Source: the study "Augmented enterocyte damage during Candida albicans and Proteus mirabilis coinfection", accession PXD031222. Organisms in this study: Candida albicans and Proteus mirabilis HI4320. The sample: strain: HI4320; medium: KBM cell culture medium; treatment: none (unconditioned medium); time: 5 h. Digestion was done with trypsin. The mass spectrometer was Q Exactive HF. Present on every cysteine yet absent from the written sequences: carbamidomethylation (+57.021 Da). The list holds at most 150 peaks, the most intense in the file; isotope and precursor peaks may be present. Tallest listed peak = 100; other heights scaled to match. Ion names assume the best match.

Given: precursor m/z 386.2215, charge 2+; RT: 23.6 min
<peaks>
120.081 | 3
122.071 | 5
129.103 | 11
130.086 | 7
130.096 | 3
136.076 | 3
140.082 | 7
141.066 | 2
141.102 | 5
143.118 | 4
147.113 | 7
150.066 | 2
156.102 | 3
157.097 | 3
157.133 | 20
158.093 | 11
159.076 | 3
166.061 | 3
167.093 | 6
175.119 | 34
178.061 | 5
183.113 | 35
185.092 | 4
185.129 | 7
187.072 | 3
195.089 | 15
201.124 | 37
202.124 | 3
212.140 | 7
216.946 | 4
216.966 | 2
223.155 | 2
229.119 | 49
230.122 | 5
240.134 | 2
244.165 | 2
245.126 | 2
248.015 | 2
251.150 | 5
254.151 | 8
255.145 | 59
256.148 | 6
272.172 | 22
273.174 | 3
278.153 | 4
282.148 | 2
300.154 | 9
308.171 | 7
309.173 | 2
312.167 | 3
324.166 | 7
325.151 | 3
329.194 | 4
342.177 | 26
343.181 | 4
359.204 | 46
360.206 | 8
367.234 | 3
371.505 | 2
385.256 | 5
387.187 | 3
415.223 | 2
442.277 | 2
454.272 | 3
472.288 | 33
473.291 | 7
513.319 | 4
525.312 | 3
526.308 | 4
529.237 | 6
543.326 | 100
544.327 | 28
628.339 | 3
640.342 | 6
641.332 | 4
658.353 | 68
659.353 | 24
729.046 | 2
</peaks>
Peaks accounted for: 175.119 y1 +R, 272.172 y2 +P, 359.204 y3 +S, 472.288 y4 +I, 543.326 y5 +A, 658.353 y6 +N[+0.9840], 229.119 b2 +LN[+0.9840], 300.154 b3 +A, 158.093 y1-NH3, 255.145 y2-NH3, 342.177 y3-NH3, 525.312 y5-H2O, 640.342 y6-H2O, 641.332 y6-NH3, 282.148 b3-H2O, 201.124 a2, 157.097 SP-CO internal, 157.133 AI-CO internal, 159.076 N[+0.9840]A-CO internal, 185.092 SP internal, 185.129 AI internal, 187.072 N[+0.9840]A internal, 387.187 N[+0.9840]AIS internal, 202.124 a2 isotope, 230.122 b2 isotope, 256.148 y2-NH3 isotope, 273.174 y2 isotope, 343.181 y3-NH3 isotope, 360.206 y3 isotope, 473.291 y4 isotope, 544.327 y5 isotope, 659.353 y6 isotope
Likeliest peptide: LN[+0.9840]AISPR
Probability correct: 99%
Modifications: deamidation on N2
Chemical formula: C33H58N10O11
Mass error: -0.3 ppm
Explained intensity: 74%
Cleavages seen: 6 of 6
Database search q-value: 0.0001
Protein's organism: Proteus mirabilis
Observed mass: 770.428 Da